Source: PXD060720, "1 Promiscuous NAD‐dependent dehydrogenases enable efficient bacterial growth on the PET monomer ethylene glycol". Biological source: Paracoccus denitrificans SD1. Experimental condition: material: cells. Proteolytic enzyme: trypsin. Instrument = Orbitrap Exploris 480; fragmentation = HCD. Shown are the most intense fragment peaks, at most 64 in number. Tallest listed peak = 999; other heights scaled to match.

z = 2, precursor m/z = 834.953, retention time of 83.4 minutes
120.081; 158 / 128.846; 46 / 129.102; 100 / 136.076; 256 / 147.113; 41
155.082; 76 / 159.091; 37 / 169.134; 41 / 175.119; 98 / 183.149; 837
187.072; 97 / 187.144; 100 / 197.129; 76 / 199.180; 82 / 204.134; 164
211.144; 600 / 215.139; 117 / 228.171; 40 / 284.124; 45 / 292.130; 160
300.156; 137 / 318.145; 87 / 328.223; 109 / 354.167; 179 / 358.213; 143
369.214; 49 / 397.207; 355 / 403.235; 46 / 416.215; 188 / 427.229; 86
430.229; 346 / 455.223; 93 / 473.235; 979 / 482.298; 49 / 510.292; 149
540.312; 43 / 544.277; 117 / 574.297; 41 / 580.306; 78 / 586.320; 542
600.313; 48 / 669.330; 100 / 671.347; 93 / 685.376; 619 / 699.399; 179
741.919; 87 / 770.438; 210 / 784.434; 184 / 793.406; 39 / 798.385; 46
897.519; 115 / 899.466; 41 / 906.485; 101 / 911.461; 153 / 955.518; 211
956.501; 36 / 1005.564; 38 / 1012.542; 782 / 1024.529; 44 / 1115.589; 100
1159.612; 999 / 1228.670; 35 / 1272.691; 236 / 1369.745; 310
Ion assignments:
y12: 1159.612
y5: 473.235
int. LP-CO: 183.149
y11: 1012.542
y14^2: 685.376
int. LP: 211.144
y6: 586.320
b4: 397.207
y14: 1369.745
y13: 1272.691
y10: 955.518
y8: 770.438
y4: 416.215
y7: 699.399
y2: 204.134
Imm-F: 120.081
b5: 510.292
int. PIF: 358.213
b3: 300.156
y1-H2O: 129.102
b2: 187.072
y5-H2O: 455.223
y15^2: 741.919
y12^2: 580.306
int. GP: 155.082
a5: 482.298
a4: 369.214
int. PIFGGQ: 600.313
y1: 147.113
b9: 899.466
Match: ADLPIFGGQAIIGPDGK
Match confidence: 0.99
Modifications: none
Elemental formula: C76H121N19O23
Calculated mass: 1667.8883 Da
Cleavages seen: 13 of 16
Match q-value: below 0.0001
Protein: Isoleucine--tRNA ligase (ileS, A1B835)
Species: Paracoccus denitrificans